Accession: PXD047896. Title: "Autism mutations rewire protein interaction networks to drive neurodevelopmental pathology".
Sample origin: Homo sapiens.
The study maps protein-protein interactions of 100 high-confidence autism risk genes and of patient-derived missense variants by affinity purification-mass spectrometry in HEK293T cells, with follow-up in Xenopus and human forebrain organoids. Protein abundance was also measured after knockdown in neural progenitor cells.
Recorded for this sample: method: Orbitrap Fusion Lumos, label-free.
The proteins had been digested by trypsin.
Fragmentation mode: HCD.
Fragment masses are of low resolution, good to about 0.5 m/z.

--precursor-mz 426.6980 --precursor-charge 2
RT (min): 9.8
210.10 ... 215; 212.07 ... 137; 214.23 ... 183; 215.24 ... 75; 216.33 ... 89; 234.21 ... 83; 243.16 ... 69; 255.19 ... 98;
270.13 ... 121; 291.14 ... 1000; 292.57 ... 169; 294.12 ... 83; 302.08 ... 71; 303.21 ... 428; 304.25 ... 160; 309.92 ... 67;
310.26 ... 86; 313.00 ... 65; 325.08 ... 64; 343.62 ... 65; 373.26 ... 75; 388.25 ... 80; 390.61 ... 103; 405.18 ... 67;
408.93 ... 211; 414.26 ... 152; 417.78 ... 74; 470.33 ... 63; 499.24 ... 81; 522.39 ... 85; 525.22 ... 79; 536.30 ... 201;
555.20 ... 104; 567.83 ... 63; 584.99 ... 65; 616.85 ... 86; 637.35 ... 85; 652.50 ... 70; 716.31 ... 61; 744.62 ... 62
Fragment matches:
* 234.21 = y2
* 291.14 = y3
* 388.25 = y4-NH3
* 405.18 = y4
* 417.78 = parent-H2O++
* 536.30 = y5
* 637.35 = y6
Proposed peptide: TNTMNGSK
Certainty: secure, 98%
Next best: nothing close
PTMs: none | Formula: C32H57N11O14S | Precursor mass error: +0.9 ppm | Share of listed intensity explained: 31% | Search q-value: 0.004 | Protein match: Protein enabled homolog (ENAH, Q8N8S7) | Protein positions: 500-507 | Species: Homo sapiens